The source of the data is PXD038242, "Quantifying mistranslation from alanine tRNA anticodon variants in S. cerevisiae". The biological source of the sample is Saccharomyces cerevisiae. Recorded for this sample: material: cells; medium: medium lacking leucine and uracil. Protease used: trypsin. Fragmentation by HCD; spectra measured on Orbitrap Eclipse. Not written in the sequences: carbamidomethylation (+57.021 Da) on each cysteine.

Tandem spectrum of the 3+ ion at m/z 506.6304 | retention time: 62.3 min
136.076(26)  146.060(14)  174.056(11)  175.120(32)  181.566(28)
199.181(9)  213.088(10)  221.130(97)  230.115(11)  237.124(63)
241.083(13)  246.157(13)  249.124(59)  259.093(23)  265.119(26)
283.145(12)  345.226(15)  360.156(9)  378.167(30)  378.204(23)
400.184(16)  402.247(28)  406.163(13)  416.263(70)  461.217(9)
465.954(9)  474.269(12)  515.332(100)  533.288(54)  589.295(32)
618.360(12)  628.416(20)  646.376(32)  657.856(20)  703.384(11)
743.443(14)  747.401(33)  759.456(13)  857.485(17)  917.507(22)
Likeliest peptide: TYLLK[Acetyl]NDLVK[Acetyl]AR (good, 90%)
PTMs: acetylation on K5 and acetylation on K10
Bond coverage: 9 of 11
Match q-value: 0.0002
Protein: 26S proteasome regulatory subunit RPN9 (RPN9, Q04062)
Position in protein: 136-147
Species: Saccharomyces cerevisiae
Residues whose order the peaks leave open: T1-Y2, L4-K5
Matched peaks:
136.076(26) [imm Y]  146.060(14) [?]  174.056(11) [?]  175.120(32) [y1]  181.566(28) [?]
199.181(9) [?]  213.088(10) [?]  221.130(97) [?]  230.115(11) [?]  237.124(63) [a2]
241.083(13) [?]  246.157(13) [y2]  249.124(59) [?]  259.093(23) [?]  265.119(26) [b2]
283.145(12) [?]  345.226(15) [?]  360.156(9) [?]  378.167(30) [?]  378.204(23) [b3]
400.184(16) [K[Acetyl]ND internal]  402.247(28) [?]  406.163(13) [?]  416.263(70) [y3]  461.217(9) [?]
465.954(9) [?]  474.269(12) [?]  515.332(100) [y4]  533.288(54) [?]  589.295(32) [?]
618.360(12) [?]  628.416(20) [y5]  646.376(32) [?]  657.856(20) [?]  703.384(11) [?]
743.443(14) [y6]  747.401(33) [?]  759.456(13) [?]  857.485(17) [y7]  917.507(22) [?]